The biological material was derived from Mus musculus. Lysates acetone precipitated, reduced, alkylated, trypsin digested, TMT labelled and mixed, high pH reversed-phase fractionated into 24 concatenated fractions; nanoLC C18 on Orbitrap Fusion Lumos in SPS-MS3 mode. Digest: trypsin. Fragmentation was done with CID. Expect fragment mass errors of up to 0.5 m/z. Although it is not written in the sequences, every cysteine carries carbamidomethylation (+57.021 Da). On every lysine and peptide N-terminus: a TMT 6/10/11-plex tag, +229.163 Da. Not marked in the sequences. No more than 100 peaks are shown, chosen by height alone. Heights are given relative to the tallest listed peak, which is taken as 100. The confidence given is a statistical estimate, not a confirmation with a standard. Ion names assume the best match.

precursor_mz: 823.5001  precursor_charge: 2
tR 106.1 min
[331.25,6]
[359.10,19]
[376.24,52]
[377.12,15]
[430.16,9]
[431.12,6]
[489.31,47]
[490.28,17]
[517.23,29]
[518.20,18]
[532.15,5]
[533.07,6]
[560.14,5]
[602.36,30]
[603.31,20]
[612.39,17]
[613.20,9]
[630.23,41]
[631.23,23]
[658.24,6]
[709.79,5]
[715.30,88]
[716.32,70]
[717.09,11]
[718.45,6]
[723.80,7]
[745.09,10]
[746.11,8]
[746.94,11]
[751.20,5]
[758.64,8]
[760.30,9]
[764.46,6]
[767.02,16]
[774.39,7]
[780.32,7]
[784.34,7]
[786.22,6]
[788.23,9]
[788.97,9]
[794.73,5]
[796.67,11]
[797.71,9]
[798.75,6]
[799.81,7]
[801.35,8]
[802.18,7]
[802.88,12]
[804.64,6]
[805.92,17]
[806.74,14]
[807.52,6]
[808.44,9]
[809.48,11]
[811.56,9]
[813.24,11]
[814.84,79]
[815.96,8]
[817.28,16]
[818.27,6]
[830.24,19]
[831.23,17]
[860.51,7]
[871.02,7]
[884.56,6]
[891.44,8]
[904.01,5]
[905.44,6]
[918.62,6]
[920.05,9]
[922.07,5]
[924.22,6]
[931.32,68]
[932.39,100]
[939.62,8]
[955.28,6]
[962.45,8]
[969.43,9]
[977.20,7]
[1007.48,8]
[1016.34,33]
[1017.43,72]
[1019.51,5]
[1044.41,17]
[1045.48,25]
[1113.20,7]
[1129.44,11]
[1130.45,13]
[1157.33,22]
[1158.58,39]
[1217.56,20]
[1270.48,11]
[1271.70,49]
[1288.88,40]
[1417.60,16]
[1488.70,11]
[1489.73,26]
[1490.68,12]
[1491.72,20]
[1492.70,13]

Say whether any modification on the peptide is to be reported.
No, none to report.

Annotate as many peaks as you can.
{"376.24": "y1", "489.31": "y2", "602.36": "y3", "715.30": "y4", "830.24": "y5", "1016.34": "y6", "359.10": "b1", "430.16": "b2", "517.23": "b3", "630.23": "b4", "931.32": "b6", "1044.41": "b7", "1157.33": "b8", "1270.48": "b9", "612.39": "b4-H2O", "331.25": "a1", "1129.44": "y7 or a8", "814.84": "p-H2O^2+", "377.12": "y1 isotope", "490.28": "y2 isotope"}

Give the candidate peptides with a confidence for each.
EASIWDLLLK
Confidence: 99%
Close rivals: none